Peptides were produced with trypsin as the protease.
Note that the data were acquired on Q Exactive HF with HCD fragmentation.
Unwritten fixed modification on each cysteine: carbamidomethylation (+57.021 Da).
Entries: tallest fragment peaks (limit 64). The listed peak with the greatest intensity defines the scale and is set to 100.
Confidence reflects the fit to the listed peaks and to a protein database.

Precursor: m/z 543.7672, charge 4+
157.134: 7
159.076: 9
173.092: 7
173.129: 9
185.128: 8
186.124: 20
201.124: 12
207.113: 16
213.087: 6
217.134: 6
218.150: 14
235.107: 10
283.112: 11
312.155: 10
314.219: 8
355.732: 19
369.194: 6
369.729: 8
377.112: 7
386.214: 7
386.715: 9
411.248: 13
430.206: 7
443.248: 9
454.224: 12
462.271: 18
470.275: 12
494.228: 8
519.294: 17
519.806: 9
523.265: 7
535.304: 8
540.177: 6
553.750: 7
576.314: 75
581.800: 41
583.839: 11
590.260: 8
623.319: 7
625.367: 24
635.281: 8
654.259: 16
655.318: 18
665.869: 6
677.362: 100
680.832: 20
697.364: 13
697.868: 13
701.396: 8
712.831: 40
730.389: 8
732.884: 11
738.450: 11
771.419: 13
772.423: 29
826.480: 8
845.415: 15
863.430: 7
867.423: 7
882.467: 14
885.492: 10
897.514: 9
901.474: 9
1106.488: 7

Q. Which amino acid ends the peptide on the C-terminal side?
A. Lysine (K)

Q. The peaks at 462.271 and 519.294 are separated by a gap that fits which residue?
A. It works out to 57.023, which fits glycine (G) (residue mass 57.021).

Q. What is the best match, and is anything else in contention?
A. GKKPDVIM[Oxidation]YGGM[Oxidation]DATGGPFAK [99%]

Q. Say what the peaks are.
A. 159.076 internal TG, 173.092 internal AT, 186.124 b2, 201.124 y2-NH3, 213.087 internal PD, 218.150 y2, 312.155 internal PDV, 314.219 b3, 369.194 b10^3, 369.729 b7^2, 377.112 internal GGM[Oxidation]D, 443.248 b8^2, 462.271 y4, 519.294 y5, 553.750 y12-H2O^2, 576.314 y6, 581.800 b11^2, 625.367 b6, 635.281 y13-H2O^2, 655.318 b12^2, 677.362 y7, 712.831 b13^2, 730.389 y8-H2O, 738.450 b7, 845.415 y9-H2O, 863.430 y9, 885.492 b8, 1106.488 y12-H2O

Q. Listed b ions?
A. b2, b3, b6, b7, b8, b10, b11, b12 and b13.

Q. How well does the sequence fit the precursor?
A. The calculated m/z comes out at 543.7671, for an error of +0.3 ppm.

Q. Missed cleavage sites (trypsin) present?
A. n = 1; after K2.